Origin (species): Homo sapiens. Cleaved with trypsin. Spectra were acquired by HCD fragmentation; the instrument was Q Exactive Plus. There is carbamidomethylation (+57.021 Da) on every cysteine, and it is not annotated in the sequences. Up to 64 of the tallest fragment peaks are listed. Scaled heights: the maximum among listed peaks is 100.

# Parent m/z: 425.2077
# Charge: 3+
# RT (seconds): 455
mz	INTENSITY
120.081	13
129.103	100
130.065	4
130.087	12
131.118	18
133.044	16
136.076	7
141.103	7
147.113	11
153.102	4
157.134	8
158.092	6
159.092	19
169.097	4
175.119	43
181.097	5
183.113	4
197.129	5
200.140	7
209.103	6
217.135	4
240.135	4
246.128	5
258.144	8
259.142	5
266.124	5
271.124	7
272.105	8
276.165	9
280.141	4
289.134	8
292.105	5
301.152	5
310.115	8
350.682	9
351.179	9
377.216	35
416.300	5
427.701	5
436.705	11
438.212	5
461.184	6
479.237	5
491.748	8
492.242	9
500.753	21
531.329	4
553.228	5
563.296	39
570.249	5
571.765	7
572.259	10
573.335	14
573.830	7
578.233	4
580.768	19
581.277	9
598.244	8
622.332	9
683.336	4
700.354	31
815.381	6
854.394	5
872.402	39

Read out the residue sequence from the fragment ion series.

Precursor m/z 425.2077, charge 3+, neutral mass 1272.601 Da.

Here is the y series, read from the C-terminus and starting from water plus a proton (19.018):
y1 175.119: +156.101 = R
y2 276.165: +101.046 = T
y3 377.216: +101.051 = T
y4 563.296: +186.080 = W
y5 700.354: +137.058 = H
y6 815.381: +115.027 = D
y7 872.402: +57.021 = G
Gap from the last y ion to MH+: 401.21 = unidentified residues

The steps fix <gap 401.21>GDHWTTR, where a mass stands for residues that they leave open.

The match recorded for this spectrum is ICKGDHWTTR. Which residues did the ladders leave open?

- IC[Carbamidomethyl]K: calculated 401.210, observed 401.21
Whole peptide: calculated 1272.603 Da, measured 1272.601.

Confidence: 99%
Annotation: Imm-C(cam) = 133.044 | y(1)-NH3 = 158.092 | Imm-W = 159.092 | y(1) = 175.119 | a(2) = 246.128 | y(2)-NH3 = 259.142 | y(2) = 276.165 | internal-CK = 289.134 | internal-KGD = 301.152 | internal-GDH = 310.115 | y(5)^2 = 350.682 | y(3) = 377.216 | y(7)-H2O^2 = 427.701 | y(7)^2 = 436.705 | internal-KGDH = 438.212 | internal-CKGD = 461.184 | y(8)-H2O^2 = 491.748 | y(8)-NH3^2 = 492.242 | y(8)^2 = 500.753 | y(4) = 563.296 | y(9)-H2O^2 = 571.765 | y(9)-NH3^2 = 572.259 | y(9)^2 = 580.768 | y(5) = 700.354 | y(6) = 815.381 | y(7)-H2O = 854.394 | y(7) = 872.402